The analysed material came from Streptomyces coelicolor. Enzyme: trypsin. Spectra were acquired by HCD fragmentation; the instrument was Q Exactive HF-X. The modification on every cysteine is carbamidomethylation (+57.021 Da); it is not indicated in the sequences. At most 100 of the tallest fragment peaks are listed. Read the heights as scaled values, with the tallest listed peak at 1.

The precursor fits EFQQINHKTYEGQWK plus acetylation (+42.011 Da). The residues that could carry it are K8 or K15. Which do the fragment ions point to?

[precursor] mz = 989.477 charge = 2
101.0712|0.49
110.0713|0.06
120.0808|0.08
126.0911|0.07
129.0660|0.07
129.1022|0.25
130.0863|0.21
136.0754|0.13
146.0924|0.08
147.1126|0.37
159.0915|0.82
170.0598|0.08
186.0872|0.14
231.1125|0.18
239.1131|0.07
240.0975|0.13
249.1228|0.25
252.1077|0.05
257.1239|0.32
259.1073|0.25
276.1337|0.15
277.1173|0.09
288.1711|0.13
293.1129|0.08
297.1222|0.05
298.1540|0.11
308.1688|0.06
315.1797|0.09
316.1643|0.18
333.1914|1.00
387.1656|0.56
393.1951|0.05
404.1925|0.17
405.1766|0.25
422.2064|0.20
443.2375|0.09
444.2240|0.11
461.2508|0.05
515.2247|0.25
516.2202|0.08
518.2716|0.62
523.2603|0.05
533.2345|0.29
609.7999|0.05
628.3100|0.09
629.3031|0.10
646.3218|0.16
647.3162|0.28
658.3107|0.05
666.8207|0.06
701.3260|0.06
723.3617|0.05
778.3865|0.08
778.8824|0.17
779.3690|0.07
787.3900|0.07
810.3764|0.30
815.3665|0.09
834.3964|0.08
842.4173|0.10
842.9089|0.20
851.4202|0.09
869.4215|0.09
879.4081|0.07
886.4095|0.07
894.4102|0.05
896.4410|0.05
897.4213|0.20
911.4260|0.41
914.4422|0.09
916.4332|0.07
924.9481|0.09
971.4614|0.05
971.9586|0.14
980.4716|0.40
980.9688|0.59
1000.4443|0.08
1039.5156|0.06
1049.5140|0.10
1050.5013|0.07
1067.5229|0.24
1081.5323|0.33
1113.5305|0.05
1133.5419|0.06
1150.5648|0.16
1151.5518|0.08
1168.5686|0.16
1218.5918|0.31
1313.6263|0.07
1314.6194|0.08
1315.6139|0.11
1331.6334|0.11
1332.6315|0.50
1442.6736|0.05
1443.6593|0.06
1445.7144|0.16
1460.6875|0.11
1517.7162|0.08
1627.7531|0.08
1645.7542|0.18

y2 at 333.1914, y4 at 518.2716 and y7 at 911.4260: consistent with K8, not with K15. Assigned site K8: EFQQINHK(ac)TYEGQWK.

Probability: 0.99
Ion assignments: 147.1126 (y1 +K) | 333.1914 (y2 +W) | 461.2508 (y3 +Q) | 518.2716 (y4 +G) | 647.3162 (y5 +E) | 810.3764 (y6 +Y) | 911.4260 (y7 +T) | 1081.5323 (y8 +K(ac)) | 1218.5918 (y9 +H) | 609.7999 (y9²⁺) | 1332.6315 (y10 +N) | 666.8207 (y10²⁺) | 1445.7144 (y11 +I) | 723.3617 (y11²⁺) | 787.3900 (y12²⁺ +Q) | 851.4202 (y13²⁺ +Q) | 924.9481 (y14²⁺ +F) | 277.1173 (b2 +EF) | 405.1766 (b3 +Q) | 533.2345 (b4 +Q) | 646.3218 (b5 +I) | 897.4213 (b7 +NH) | 1067.5229 (b8 +K(ac)) | 1168.5686 (b9 +T) | 1331.6334 (b10 +Y) | 1460.6875 (b11 +E) | 1517.7162 (b12 +G) | 1645.7542 (b13 +Q) | 129.1022 (y1-H2O) | 130.0863 (y1-NH3) | 315.1797 (y2-H2O) | 316.1643 (y2-NH3) | 443.2375 (y3-H2O) | 444.2240 (y3-NH3) | 1315.6139 (y10-NH3) | 658.3107 (y10-NH3²⁺) | 778.3865 (y12-H2O²⁺) | 778.8824 (y12-NH3²⁺) | 842.4173 (y13-H2O²⁺) | 842.9089 (y13-NH3²⁺) | 259.1073 (b2-H2O) | 387.1656 (b3-H2O) | 515.2247 (b4-H2O) | 628.3100 (b5-H2O) | 879.4081 (b7-H2O) | 1049.5140 (b8-H2O) | 1050.5013 (b8-NH3) | 1150.5648 (b9-H2O) | 1151.5518 (b9-NH3) | 1313.6263 (b10-H2O) | 1314.6194 (b10-NH3) | 1442.6736 (b11-H2O) | 1443.6593 (b11-NH3) | 1627.7531 (b13-H2O) | 249.1228 (a2) | 869.4215 (a7) | 980.4716 (parent-H2O²⁺) | 980.9688 (parent-NH3²⁺) | 186.0872 (internal GQ) | 252.1077 (internal NH) | 257.1239 (internal QQ) | 276.1337 (internal FQ) | 293.1129 (internal YE) | 308.1688 (internal HK(ac)) | 404.1925 (internal FQQ) | 523.2603 (internal NHK(ac)T) | 101.0712 (Imm-Q) | 110.0713 (Imm-H) | 120.0808 (Imm-F) | 126.0911 (Imm-K(ac)-NH3) | 136.0754 (Imm-Y) | 159.0915 (Imm-W)